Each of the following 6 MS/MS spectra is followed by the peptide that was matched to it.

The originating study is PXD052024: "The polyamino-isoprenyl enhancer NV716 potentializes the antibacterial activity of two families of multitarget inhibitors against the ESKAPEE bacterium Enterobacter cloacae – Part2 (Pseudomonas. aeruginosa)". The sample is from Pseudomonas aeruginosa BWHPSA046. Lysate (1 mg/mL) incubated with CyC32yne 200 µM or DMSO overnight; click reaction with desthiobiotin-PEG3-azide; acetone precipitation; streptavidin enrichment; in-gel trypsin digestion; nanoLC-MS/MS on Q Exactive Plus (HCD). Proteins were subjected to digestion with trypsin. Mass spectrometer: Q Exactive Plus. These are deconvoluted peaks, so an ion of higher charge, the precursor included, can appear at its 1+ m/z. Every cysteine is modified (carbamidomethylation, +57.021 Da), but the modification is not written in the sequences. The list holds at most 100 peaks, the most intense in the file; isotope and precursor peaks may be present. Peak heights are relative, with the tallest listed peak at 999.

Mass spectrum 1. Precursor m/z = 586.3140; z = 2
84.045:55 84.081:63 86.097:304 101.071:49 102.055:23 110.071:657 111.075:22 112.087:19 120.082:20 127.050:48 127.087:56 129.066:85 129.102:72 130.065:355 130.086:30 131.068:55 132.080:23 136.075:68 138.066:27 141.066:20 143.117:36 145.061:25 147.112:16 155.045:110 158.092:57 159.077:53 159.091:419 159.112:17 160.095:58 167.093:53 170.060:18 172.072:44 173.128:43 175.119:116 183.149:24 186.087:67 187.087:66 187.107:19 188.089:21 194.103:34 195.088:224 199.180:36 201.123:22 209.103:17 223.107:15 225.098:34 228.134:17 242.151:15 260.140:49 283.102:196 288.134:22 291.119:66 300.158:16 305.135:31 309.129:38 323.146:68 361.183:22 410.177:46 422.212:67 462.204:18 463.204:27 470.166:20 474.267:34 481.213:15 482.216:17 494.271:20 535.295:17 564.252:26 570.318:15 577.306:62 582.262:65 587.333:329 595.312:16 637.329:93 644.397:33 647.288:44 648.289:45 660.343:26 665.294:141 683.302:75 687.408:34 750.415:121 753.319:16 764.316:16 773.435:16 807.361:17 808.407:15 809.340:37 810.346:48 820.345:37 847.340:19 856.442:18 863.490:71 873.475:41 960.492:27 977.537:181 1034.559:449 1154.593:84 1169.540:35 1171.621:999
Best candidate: HGNLLYLGER
Certainty: almost certain, 99%
Annotation: 84.045 imm. E-18, 86.097 imm. L/I, 102.055 imm. E, 110.071 imm. H, 111.075 imm. H 13C, 112.087 imm. R-17, 136.075 imm. Y, 158.092 y1-17, 167.093 a2, 175.119 y1, 195.088 b2, 291.119 b3-18, 309.129 b3, 361.183 y3, 422.212 b4, 474.267 y4, 535.295 b5, 577.306 precursor-18^2+, 637.329 y5, 750.415 y6, 863.490 y7, 977.537 y8, 1034.559 y9, 1171.621 precursor

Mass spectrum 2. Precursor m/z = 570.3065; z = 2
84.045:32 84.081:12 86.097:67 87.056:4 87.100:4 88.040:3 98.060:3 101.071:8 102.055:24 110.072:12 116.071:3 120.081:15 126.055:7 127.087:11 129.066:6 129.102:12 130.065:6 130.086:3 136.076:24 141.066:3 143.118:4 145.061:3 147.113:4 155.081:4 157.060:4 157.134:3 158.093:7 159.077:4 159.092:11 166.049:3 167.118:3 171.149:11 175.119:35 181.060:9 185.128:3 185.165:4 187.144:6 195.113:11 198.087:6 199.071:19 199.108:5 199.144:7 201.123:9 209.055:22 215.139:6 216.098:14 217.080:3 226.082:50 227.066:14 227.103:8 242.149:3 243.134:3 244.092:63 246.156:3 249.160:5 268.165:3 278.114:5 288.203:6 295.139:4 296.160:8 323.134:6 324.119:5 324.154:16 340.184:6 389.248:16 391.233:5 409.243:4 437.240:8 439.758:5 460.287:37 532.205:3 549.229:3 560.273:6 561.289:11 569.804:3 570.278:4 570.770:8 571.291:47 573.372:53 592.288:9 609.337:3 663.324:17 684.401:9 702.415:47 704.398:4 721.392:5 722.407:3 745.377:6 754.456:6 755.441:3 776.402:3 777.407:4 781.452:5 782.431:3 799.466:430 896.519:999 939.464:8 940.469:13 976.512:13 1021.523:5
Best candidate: ENPPELATLR
Certainty: almost certain, 99%
Annotation: 84.045 imm. E-18, 86.097 imm. L/I, 87.056 imm. N, 87.100 imm. L/I 13C, 102.055 a1, 157.134 internal-LA-28, 158.093 y1-17, 167.118 internal-PP-28, 175.119 y1, 185.128 internal-LA, 187.144 internal-TL-28, 195.113 internal-PP, 199.108 internal-PE-28, 215.139 internal-TL, 216.098 a2, 226.082 b2-18, 227.066 b2-17, 227.103 internal-PE, 243.134 internal-EL, 244.092 b2, 288.203 y2, 323.134 b3-18, 324.119 b3-17, 324.154 internal-PPE, 340.184 internal-PEL, 389.248 y3, 391.233 y7-18^2+, 437.240 internal-PPEL, 439.758 y8-18^2+, 460.287 y4, 549.229 b5-18, 573.372 y5, 684.401 y6-18, 702.415 y6, 781.452 y7-18, 799.466 y7, 896.519 y8

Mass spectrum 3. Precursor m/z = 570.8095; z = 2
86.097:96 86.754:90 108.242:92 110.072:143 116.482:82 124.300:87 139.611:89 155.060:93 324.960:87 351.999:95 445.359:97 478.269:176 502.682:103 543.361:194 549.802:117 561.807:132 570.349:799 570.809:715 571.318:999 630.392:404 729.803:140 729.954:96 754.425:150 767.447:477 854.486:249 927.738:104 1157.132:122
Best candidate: GGATSHSAIIAR
Certainty: highly likely, 90%
Annotation: 86.097 imm. L/I, 110.072 imm. H, 478.269 y9^2+, 543.361 y5, 561.807 precursor-18^2+, 570.809 precursor^2+, 630.392 y6, 767.447 y7, 854.486 y8

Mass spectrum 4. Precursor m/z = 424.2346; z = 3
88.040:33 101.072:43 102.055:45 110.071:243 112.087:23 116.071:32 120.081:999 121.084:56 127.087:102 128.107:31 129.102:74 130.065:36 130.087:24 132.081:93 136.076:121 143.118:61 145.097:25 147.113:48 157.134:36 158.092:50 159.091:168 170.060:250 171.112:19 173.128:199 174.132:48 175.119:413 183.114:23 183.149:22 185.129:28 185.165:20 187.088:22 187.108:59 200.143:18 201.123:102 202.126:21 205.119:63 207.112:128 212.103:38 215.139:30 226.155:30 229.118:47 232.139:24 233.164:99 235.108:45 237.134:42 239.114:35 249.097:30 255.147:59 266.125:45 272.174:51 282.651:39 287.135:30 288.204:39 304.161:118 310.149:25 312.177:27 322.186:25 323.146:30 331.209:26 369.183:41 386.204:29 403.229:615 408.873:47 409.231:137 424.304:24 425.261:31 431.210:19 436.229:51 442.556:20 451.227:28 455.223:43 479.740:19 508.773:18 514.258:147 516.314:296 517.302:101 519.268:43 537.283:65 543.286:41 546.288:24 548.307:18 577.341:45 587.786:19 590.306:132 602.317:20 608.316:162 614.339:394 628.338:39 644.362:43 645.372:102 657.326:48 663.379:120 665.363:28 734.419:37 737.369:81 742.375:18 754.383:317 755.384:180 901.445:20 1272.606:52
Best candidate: GAHGITAFIVER
Certainty: almost certain, 99%
Annotation: 101.072 a2, 102.055 imm. E, 110.071 imm. H, 112.087 imm. R-17, 120.081 imm. F, 121.084 imm. F 13C, 143.118 internal-GI-28, 158.092 y1-17, 171.112 internal-GI, 175.119 y1, 201.123 internal-VE-28, 202.126 internal-VE-28 13C, 215.139 internal-IT, 229.118 internal-VE, 266.125 b3, 287.135 y2-17, 304.161 y2, 323.146 b4, 386.204 y3-17, 403.229 y3, 409.231 y7-18^2+, 436.229 b5, 516.314 y4, 519.268 b6-18, 537.283 b6, 590.306 b7-18, 608.316 b7, 645.372 y5-18, 663.379 y5, 734.419 y6, 737.369 b8-18

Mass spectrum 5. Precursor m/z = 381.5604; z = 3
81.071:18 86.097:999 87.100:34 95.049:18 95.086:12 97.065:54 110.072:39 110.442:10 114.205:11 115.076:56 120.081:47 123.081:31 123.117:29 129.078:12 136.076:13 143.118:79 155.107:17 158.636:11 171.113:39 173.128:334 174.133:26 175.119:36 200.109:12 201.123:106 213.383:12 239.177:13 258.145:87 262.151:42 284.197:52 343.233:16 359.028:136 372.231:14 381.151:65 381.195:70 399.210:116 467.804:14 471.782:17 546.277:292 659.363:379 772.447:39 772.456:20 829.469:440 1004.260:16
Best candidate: LSLGLLFHSR
Certainty: almost certain, 99%
Annotation: 86.097 imm. L/I, 87.100 imm. L/I 13C, 110.072 imm. H, 120.081 imm. F, 143.118 internal-LG-28, 171.113 internal-LG, 173.128 a2, 174.133 a2 13C, 175.119 y1, 200.109 y3^2+, 201.123 b2, 258.145 internal-SLG, 262.151 y2, 284.197 internal-LGL, 399.210 y3, 471.782 y8^2+, 546.277 y4, 659.363 y5, 772.447 y6, 829.469 y7

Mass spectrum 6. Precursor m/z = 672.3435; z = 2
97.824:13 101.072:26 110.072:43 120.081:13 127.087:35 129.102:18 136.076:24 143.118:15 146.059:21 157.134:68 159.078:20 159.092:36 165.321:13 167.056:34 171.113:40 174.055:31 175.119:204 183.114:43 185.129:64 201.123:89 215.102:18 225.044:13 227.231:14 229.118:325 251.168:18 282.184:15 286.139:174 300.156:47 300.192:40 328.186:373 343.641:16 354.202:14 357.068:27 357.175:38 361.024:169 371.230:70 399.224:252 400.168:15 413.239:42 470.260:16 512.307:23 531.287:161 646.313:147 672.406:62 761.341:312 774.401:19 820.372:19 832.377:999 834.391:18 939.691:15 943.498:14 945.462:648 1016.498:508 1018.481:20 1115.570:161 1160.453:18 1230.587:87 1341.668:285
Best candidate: IDVAIADDQLDR
Certainty: almost certain, 99%
Annotation: 101.072 imm. Q, 143.118 internal-VA-28, 157.134 internal-AI-28, 171.113 internal-VA, 175.119 y1, 185.129 internal-AI, 201.123 a2, 215.102 internal-DV, 229.118 b2, 286.139 internal-DVA, 300.156 internal-IAD, 300.192 a3, 328.186 b3, 357.175 internal-DQL, 371.230 a4, 399.224 b4, 512.307 b5, 531.287 y4, 646.313 y5, 761.341 y6, 832.377 y7, 945.462 y8, 1016.498 y9, 1115.570 y10, 1230.587 y11